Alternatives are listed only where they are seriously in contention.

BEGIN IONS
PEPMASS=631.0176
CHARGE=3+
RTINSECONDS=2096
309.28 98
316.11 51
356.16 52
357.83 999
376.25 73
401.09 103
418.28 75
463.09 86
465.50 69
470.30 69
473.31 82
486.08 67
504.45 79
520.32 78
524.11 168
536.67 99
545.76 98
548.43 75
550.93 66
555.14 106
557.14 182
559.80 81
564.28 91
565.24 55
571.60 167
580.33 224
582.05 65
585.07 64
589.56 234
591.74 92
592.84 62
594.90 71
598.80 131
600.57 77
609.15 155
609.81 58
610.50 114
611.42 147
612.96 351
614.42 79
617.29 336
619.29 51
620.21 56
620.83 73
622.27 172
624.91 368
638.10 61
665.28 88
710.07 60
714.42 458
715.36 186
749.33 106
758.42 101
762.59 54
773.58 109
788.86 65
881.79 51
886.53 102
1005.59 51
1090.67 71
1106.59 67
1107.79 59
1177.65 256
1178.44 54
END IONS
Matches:
  TQK(+229.16)GELGM(+15.99)SPPGSK(+229.16) (99%)
PTMs: a TMT 6/10/11-plex tag on K3, oxidation on M8 and a TMT 6/10/11-plex tag on K14 | Precursor mass error: +1.2 ppm | Intensity explained: 45% | Bonds covered: 7 of 13 | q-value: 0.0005
Assignments: 309.28 -> y4++; 357.83 -> y5++; 376.25 -> y1+; 520.32 -> y3+; 545.76 -> b8++; 559.80 -> y9++; 580.33 -> b9-H2O++; 589.56 -> b9++; 617.29 -> y4+; 714.42 -> y5+; 715.36 -> y5+ M+1; 749.33 -> b13-H2O++; 758.42 -> b13++; 773.58 -> b5+; 886.53 -> b6+; 1005.59 -> y8+; 1090.67 -> b8+; 1177.65 -> b9+

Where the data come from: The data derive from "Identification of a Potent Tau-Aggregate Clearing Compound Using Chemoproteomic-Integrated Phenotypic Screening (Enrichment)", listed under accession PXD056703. The sample comes from Homo sapiens. Conditions of this sample: strain: SH-SY5Y; material: cell lysate; extract: streptavidin enrichment of probe-labelled proteins. Protease used: trypsin. Which instrument and fragmentation? Orbitrap Fusion Lumos and CID. Fragment tolerance: 0.5 m/z.